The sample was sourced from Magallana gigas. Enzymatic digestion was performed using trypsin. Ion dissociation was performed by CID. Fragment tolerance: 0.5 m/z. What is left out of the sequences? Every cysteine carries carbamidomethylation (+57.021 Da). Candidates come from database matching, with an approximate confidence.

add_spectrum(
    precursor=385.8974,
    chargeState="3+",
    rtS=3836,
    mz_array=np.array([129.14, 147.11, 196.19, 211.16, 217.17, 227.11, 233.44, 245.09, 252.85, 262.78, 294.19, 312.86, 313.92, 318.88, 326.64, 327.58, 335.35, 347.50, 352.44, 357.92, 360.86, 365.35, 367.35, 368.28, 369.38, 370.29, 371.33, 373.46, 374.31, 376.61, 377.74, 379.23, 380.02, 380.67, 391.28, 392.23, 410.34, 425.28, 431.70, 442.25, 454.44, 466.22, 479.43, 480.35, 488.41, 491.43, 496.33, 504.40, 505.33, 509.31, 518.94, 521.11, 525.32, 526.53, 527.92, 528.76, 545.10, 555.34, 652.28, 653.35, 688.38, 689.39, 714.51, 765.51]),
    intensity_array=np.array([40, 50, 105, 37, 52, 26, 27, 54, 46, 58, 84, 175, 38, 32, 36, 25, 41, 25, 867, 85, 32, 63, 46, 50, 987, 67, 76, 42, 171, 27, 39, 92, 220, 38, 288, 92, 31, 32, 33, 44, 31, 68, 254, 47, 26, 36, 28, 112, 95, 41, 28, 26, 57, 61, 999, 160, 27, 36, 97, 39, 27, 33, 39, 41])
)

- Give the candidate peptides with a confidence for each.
    TPDKPILPFK (confident)

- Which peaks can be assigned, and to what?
  147.11: y1
196.19: y3++
294.19: y2
352.44: y9+++
357.92: y6++
374.31: b7-H2O++ or y3-NH3
380.02: precursor-H2O+++
391.28: y3
392.23: y3 13C
442.25: b4
479.43: y8++
504.40: y4
527.92: y9++
652.28: b6
653.35: b6 13C
714.51: y6
765.51: b7

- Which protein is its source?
  Glutamate receptor U1 (CGI_10003728, K1RDQ6), residues 304 to 313; number of other genes with the same peptide: 1.

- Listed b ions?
  b4, b6 and b7.